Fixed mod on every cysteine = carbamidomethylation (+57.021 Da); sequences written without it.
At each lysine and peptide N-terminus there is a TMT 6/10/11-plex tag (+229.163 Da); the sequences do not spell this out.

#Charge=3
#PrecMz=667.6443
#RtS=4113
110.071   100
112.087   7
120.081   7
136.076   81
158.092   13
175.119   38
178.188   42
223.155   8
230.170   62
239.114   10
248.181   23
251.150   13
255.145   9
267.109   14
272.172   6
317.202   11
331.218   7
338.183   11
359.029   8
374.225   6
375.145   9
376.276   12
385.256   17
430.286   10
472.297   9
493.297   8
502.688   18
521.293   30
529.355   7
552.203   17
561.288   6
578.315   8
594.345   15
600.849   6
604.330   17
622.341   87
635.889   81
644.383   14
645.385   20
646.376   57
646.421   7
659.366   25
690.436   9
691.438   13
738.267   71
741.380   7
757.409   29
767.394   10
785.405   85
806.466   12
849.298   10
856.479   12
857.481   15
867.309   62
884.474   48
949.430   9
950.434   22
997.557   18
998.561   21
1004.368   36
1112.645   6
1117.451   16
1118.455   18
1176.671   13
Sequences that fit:
1) SGFTYVLHEGECCGR 99%
Modified residues: only the fixed ones; Chemical formula: C82[13C]4H130N23[15N]O27S2; Calculated mass: 1999.9083 Da; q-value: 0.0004; Protein match: von Willebrand factor (VWF, P04275); Protein positions: 2479-2493; Taxon: Homo sapiens
Ion assignments:
110.07: Imm-H
622.34: b4+
785.41: b5+
136.08: Imm-Y
738.27: y6+
867.31: y7+
230.17: whole tag
884.47: b6+
175.12: y1+
1004.37: y8+
521.29: b3+
757.41: a5+
998.56: b7+ 13C
997.56: b7+
1118.46: y9+ 13C
502.69: y8++
604.33: b4-H2O+
552.20: y4+
1117.45: y9+
594.35: a4+
267.11: internal HE
158.09: y1-NH3+
251.15: internal LH
856.48: a6+
317.20: b1+
849.30: y7-H2O+
767.39: b5-H2O+
239.11: internal HE-CO
375.15: y3-NH3+
223.16: internal LH-CO
493.30: a3+
112.09: Imm-R-NH3
120.08: Imm-F
374.23: b2+

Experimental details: Source species: Homo sapiens. Proteins were subjected to digestion with trypsin. Tandem mass spectra were obtained on Q Exactive by means of HCD fragmentation.